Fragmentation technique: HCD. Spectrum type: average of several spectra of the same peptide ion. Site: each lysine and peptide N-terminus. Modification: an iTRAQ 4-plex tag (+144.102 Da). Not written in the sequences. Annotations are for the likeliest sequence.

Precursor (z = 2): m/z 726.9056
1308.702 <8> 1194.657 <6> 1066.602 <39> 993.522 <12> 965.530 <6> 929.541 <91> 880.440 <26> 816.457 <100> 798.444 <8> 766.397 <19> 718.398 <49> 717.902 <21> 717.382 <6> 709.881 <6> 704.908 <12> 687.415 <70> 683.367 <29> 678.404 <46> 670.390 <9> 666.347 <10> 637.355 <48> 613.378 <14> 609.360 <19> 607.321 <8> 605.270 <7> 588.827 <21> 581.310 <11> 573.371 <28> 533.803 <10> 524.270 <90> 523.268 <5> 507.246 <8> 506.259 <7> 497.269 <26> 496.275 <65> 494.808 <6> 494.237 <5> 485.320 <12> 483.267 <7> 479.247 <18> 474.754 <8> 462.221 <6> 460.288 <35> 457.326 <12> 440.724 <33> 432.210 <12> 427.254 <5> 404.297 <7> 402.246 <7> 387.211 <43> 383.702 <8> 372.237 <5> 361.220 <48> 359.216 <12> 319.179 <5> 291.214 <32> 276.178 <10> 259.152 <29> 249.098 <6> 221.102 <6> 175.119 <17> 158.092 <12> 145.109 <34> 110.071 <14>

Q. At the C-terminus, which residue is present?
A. The residue is arginine (R).

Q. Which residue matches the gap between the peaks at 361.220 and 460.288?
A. The difference is 99.068, which corresponds to valine (V), residue mass 99.068.

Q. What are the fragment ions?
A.
816.457: y7
929.541: y8
524.270: b3
687.415: y6
496.275: a3
718.398: precursor-NH3++
361.220: y3
637.355: b4
387.211: b2
1066.602: y9
460.288: y4
145.109: intact tag
440.724: b6++
259.152: b1
573.371: y5
497.269: b7++
880.440: b6
588.827: y10-H2O++
717.902: precursor-H2O++
766.397: b5
609.360: a4
175.119: y1
110.071: imm. H
993.522: b7
359.216: a2
432.210: b6-NH3++
158.092: y1-NH3
581.310: b9-H2O++
533.803: y9++
670.390: y6-NH3
798.444: y7-H2O
383.702: b5++
507.246: b3-NH3
506.259: b3-H2O
1194.657: y10
965.530: a7
494.237: internal-HLEN

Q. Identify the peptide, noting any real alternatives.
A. NQHLENIVSVR (confidence 99%)

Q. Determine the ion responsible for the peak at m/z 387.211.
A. You are looking at b2 at m/z 387.211, which corresponds to the first 2 residues (NQ), charge 1+.